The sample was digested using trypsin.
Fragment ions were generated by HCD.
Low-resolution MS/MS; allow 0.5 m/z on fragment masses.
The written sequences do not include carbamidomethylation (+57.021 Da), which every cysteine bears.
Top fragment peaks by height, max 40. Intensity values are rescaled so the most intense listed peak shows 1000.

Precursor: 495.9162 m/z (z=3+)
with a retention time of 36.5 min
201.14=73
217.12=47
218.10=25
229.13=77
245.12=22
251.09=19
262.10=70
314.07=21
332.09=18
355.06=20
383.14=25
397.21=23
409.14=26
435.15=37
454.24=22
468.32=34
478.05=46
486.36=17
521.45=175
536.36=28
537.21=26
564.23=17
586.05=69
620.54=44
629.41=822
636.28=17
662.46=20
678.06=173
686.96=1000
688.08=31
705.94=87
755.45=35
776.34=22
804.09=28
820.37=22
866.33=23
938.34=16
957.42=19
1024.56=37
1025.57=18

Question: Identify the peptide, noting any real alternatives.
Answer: IDSESAYREFLR
Confidence: high, 99%

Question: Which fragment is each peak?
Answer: [(435.15, "y3+"), (478.05, "y7++"), (521.45, "y8++"), (586.05, "y9++"), (629.41, "y10++"), (686.96, "y11++"), (229.13, "b2+"), (1024.56, "y8-NH3+"), (678.06, "y11-H2O++"), (201.14, "a2+"), (1025.57, "y8-NH3+ isotope")]